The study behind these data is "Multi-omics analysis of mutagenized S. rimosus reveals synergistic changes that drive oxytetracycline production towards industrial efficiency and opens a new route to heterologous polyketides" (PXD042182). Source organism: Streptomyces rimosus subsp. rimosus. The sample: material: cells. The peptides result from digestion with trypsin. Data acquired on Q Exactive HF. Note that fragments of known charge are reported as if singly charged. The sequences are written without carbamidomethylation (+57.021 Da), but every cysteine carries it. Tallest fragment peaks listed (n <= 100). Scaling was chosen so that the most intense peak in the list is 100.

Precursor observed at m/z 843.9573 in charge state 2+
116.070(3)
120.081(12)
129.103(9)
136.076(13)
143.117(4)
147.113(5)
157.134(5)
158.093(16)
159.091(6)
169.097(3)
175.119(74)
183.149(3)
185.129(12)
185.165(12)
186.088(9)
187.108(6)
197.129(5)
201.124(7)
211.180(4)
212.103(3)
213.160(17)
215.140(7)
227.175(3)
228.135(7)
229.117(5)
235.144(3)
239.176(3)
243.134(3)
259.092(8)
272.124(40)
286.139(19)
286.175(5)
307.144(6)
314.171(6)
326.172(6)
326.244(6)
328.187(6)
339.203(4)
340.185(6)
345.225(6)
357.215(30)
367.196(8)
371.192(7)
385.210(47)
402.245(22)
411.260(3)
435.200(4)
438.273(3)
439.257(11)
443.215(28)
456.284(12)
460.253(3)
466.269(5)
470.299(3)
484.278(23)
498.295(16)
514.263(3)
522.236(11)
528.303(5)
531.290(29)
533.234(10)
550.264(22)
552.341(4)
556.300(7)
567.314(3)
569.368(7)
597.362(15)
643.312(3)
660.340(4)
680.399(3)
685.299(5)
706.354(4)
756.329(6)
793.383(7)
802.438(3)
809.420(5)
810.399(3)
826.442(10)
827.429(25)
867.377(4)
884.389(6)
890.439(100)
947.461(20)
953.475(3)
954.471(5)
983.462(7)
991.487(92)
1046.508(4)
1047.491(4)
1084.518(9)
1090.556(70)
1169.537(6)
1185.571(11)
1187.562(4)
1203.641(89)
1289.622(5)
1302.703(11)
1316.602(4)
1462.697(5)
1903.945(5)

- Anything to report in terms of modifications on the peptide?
  Nope.

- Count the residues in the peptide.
  The peptide has 16 residues.

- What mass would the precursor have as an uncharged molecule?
  1685.900 Da. Working: subtract the proton mass 1.00728 from the m/z, then multiply by 2.

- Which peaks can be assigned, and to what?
  y1 +R at 175.119; y4 +PYD at 550.264; y6 +GV at 706.354; y7 +S at 793.383; y8 +P at 890.439; y9 +T at 991.487; y10 +V at 1090.556; y11 +L at 1203.641; y12 +V at 1302.703; b3 +VGD at 272.124; b4 +L at 385.210; b5 +V at 484.278; b6 +L at 597.362; y1-17 at 158.093; y3-18 at 435.200; y4-17 at 533.234; b4-18 at 367.196; b5-18 at 466.269; a2 at 129.103; a4 at 357.215; a5 at 456.284; a6 at 569.368; int LV-28 at 185.165; int VP at 197.129; int VT at 201.124; int LV at 213.160; int DL at 229.117; int GDL at 286.139; int LVL at 326.244; int DLV at 328.187; int LVTP at 411.260; imm. Y at 136.076

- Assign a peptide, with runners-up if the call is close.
  VGDLVLVTPSGVPYDR
Estimated confidence: near certain

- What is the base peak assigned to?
  Identity of m/z 890.439: y8 - the last 8 residues (PSGVPYDR), charge 1+.

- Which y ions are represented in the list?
  y1, y4, y6, y7, y8, y9, y10, y11 and y12.